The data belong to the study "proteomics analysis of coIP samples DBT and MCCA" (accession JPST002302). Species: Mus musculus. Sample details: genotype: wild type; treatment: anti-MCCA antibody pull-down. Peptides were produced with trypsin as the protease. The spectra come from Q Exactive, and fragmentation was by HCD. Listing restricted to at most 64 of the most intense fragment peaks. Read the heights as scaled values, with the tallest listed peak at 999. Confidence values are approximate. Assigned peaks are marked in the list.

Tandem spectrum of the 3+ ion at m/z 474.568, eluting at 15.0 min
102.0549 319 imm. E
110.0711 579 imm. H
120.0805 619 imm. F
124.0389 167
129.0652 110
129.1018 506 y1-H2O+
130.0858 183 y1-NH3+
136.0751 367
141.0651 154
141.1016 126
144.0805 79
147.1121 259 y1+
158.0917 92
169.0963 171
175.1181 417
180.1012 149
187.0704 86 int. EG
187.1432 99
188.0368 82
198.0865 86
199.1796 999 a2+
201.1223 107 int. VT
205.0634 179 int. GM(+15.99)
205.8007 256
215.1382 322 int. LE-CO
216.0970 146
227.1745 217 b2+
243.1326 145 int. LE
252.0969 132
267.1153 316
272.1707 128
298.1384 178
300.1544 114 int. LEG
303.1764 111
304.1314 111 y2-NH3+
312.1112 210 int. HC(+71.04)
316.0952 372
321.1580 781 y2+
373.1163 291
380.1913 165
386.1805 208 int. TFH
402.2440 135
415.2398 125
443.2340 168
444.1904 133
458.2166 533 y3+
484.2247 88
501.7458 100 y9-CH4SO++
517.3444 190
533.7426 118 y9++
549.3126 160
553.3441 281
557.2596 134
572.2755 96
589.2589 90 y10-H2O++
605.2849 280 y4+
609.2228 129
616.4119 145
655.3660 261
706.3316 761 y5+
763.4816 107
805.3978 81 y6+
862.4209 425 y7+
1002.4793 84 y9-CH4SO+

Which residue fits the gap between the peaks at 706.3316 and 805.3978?
Between the peaks lies a gap of 99.0662, matching valine (V), for which the residue mass is 99.0684.

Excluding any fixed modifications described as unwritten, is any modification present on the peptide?
Yes, it has oxidation on M5 and propionamide on C11.

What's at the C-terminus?
Lysine, i.e. K.

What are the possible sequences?
1. ILEGM(+15.99)GVTFHC(+71.04)K - 0.90

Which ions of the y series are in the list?
y1, y2, y3, y4, y5, y6, y7 and y9.